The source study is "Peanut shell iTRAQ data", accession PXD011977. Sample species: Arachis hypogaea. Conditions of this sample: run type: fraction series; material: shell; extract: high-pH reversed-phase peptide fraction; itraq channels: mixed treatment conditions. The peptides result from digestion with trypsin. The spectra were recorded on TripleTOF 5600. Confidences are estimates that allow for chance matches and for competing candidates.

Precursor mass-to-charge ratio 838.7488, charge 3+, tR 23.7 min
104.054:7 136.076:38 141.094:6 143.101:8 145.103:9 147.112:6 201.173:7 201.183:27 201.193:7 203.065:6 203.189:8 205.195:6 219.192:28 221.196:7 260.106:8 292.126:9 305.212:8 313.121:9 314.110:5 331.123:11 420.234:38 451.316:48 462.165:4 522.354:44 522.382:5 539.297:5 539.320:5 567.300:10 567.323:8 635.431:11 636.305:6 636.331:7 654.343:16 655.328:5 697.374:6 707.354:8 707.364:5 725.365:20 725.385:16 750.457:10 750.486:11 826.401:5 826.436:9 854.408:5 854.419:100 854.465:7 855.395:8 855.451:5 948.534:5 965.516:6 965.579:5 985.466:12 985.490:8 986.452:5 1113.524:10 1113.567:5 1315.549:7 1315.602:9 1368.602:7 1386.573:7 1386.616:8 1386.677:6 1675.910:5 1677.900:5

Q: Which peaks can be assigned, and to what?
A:
- y1, 451.316
- y2, 522.354
- y3, 635.431
- y4, 750.457
- b1, 420.234
- b2, 567.300
- b3, 654.343
- b4, 725.385
- b5, 854.419
- b6, 985.466
- b7, 1113.524
- b9, 1315.602
- b10, 1386.616
- y6-NH3, 948.534
- b3-H2O, 636.331
- b4-H2O, 707.364
- b10-H2O, 1368.602
- a2, 539.320
- SD internal, 203.065
- MQ internal, 260.106
- YQ internal, 292.126
- QSD internal, 331.123
- MQSD internal, 462.165
- imm(M), 104.054
- imm(Y), 136.076
- whole tag, 305.212

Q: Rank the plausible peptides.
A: (+304.21)-DFSAEMQSDAYQSDIAK(+304.21) (0.99)

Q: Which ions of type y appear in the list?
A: y1, y2, y3 and y4.